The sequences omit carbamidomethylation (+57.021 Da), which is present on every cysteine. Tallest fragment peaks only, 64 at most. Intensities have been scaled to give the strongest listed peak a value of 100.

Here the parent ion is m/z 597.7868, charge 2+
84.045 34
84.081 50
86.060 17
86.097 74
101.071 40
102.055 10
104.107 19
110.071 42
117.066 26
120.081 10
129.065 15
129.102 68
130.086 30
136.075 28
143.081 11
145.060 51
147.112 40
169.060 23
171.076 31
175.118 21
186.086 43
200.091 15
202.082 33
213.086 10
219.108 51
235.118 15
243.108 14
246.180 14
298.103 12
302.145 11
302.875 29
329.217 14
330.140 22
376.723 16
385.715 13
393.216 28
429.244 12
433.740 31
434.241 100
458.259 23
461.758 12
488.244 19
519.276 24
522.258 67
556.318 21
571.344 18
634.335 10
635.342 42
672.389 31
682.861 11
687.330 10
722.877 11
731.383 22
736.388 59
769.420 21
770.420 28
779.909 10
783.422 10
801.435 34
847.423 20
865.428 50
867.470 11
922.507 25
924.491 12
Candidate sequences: {"SGGQETIEM(+15.99)VK": "99%"}
Modified residues: oxidation on M9 | Theoretical neutral mass: 1193.5598 Da | Precursor error: -0.6 ppm | Intensity explained: 53% | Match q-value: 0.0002 | From protein: Desmocollin-2 (Dsc2, P55292) | Taxon: Mus musculus | Observed mass: 1193.559 Da | Residues whose order the peaks leave open: S1-G2
Explained peaks: immonium L/I = 86.10 | y1-H2O = 129.10 | y4 = 522.26 | y6 = 736.39 | b2 = 145.06 | y7 = 865.43 | immonium K-NH3 = 84.08 | y5 = 635.34 | immonium Q = 101.07 | y1 = 147.11 | immonium E-H2O = 84.05 | y7-CH4SO = 801.44 | b3 = 202.08 | y6-CH4SO = 672.39 | y1-NH3 = 130.09 | y3 = 393.22 | a2 = 117.07 | y4-CH4SO = 458.26 | b4 = 330.14 | y7-H2O = 847.42 | y8-H2O²⁺ = 488.24 | y5-CH4SO = 571.34 | y3-CH4SO = 329.22 | GGQ internal = 243.11 | y2 = 246.18 | a4 = 302.15 | immonium E = 102.06

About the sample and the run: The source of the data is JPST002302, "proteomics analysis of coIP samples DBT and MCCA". The sample was taken from Mus musculus. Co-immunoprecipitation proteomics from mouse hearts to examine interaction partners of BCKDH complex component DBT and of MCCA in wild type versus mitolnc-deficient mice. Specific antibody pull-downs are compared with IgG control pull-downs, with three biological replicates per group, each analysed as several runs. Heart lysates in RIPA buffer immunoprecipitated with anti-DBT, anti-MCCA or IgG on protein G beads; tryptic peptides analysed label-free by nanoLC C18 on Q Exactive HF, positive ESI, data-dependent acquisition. The enzyme used for digestion was trypsin. Fragmentation type: HCD.